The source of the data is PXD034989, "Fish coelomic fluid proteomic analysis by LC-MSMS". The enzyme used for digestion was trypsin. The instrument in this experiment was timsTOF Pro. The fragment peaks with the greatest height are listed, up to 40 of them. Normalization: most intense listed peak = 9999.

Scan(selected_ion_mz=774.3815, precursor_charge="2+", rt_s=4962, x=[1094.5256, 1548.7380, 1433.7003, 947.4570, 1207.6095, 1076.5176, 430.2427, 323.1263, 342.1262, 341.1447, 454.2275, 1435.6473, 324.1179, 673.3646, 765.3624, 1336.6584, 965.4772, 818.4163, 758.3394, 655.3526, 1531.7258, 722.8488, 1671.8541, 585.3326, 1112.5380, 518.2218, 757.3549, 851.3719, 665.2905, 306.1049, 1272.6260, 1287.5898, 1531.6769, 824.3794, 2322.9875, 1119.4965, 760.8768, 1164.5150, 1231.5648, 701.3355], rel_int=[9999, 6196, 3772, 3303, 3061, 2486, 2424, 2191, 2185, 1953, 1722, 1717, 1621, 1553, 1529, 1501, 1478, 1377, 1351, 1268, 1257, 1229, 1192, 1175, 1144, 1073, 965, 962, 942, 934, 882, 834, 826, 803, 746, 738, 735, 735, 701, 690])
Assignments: y8 (1094.5256) | y11 (1433.7003) | y9 (1207.6095) | y8-H2O (1076.5176) | b3 (341.1447) | b4 (454.2275) | b3-NH3 (324.1179) | precursor-H2O²⁺ (765.3624) | y10 (1336.6584) | b6 (757.3549) | b10 (1272.6260) | b11²⁺ (701.3355)
Possible identities:
1) NPELRM(+15.99)LIC(+57.02)EEK | 95%
Modified residues: oxidation on M6 and carbamidomethylation on C9
Calculated mass: 1546.7483 Da
Mass error: +0.1 ppm
Matched intensity: 42%
Bonds covered: 7 of 11
Neutral mass: 1546.748 Da